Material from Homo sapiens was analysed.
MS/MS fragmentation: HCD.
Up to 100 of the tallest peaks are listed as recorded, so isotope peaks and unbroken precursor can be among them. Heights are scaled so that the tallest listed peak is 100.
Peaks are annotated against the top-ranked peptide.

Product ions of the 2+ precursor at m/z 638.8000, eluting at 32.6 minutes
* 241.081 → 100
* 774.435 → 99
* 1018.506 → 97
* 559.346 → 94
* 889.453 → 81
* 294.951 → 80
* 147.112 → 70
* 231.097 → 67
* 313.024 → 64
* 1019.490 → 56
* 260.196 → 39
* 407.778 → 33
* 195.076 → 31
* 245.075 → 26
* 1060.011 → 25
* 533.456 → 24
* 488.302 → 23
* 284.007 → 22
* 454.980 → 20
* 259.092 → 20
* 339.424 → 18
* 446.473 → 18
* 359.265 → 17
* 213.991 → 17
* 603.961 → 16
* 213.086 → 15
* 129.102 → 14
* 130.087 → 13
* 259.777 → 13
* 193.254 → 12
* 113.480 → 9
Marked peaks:
y1-H2O	129.102
y1-NH3	130.087
y1	147.112
a2	231.097
b2-H2O	241.081
int. ED	245.075
b2	259.092
y2	260.196
y3	359.265
y4	488.302
y5	559.346
y7	774.435
y8	889.453
y9	1018.506
Top candidate: EEEDSQAEVLK
Probability correct: 99%
PTMs: none | Monoisotopic mass: 1275.5830 Da | Precursor error: +1.9 ppm | Bond coverage: 8 of 10 | Observed mass: 1275.585 Da | Order not shown by the fragments: S5-Q6